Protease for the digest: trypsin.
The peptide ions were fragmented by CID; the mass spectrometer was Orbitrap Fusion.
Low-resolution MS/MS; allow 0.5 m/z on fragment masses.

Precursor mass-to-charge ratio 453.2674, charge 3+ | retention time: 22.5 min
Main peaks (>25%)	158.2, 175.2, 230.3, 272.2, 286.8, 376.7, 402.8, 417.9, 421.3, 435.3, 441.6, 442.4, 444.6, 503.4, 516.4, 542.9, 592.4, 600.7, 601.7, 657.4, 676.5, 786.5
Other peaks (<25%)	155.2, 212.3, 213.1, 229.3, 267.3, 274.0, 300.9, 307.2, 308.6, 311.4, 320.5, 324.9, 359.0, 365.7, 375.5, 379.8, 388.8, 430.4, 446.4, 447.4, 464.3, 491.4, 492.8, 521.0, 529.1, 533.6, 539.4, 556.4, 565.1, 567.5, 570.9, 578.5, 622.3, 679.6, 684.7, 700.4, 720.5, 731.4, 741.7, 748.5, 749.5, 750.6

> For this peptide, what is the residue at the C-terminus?
Arginine, written R.

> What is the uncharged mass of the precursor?
Neutral mass: 1356.780 Da; formula: (m/z − 1.00728) × 3.

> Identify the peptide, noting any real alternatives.
1. [TMT6plex]-FRPAGPGATVR, confident

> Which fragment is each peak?
- y1, 175.2
- b9^2, 542.9
- y5, 503.4
- b10^2, 592.4
- y1-17, 158.2
- y7, 657.4
- b2^2, 267.3
- b5^2, 379.8
- y3, 375.5
- y4, 446.4
- y10^2, 491.4
- y6^2, 300.9

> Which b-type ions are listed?
b2, b5, b9 and b10.